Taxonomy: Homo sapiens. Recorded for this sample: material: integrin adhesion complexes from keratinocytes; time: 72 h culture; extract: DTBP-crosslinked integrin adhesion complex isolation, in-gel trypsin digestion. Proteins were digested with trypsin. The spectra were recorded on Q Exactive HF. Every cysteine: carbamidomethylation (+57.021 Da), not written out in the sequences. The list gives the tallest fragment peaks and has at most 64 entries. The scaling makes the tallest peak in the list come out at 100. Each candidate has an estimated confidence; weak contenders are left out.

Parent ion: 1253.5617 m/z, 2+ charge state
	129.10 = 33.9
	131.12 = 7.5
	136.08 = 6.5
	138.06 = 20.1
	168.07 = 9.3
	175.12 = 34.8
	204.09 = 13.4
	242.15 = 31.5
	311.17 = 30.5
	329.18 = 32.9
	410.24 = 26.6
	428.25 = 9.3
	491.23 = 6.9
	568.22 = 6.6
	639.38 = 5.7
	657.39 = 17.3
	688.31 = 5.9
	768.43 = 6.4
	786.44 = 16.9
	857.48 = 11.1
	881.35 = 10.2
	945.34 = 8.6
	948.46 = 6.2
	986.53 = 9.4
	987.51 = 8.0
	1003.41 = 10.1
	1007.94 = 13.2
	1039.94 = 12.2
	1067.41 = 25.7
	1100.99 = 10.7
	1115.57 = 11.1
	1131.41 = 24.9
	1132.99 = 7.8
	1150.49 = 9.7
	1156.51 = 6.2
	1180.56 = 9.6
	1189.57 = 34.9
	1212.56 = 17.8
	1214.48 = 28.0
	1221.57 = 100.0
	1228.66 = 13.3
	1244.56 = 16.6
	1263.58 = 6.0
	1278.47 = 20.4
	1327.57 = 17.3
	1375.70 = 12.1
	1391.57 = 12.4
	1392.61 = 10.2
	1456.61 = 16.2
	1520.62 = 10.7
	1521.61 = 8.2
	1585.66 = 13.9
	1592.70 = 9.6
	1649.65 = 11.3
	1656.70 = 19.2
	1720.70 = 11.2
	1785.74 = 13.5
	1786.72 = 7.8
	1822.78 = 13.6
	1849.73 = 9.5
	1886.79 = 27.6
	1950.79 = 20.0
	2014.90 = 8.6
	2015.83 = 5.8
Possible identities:
#1 IQSVKTEAEELFGETM(ox)EM(ox)MDR (0.50)
#2 IQSVKTEAEELFGETM(ox)EMM(ox)DR (0.45)
The peaks do not settle the modification site.
Protein: Laminin subunit beta-3 (LAMB3, Q13751)
Species: Homo sapiens
Annotation, taking the likeliest candidate:
y1	175.12
b2	242.15
b3-H2O	311.17
b3	329.18
b4-H2O	410.24
b4	428.25
y4	568.22
b6-H2O	639.38
b6	657.39
b7-H2O	768.43
b7	786.44
b8	857.48
y7-CH4SO	881.35
y7	945.34
b9	986.53
y17-CH4SO^2	1007.94
y17^2	1039.94
y9-CH4SO	1067.41
y19-CH4SO^2	1100.99
b10	1115.57
y9	1131.41
y19^2	1132.99
y10-CH4SO	1214.48
precursor-CH4SO^2	1221.57
precursor-H2O^2	1244.56
y10	1278.47
y11-CH4SO	1327.57
b12	1375.70
y11	1391.57
y12-CH4SO	1456.61
y12	1520.62
y13-CH4SO	1585.66
y13	1649.65
y14-CH4SO	1656.70
y14	1720.70
y15-CH4SO	1785.74
y15	1849.73
y16-CH4SO	1886.79
y16	1950.79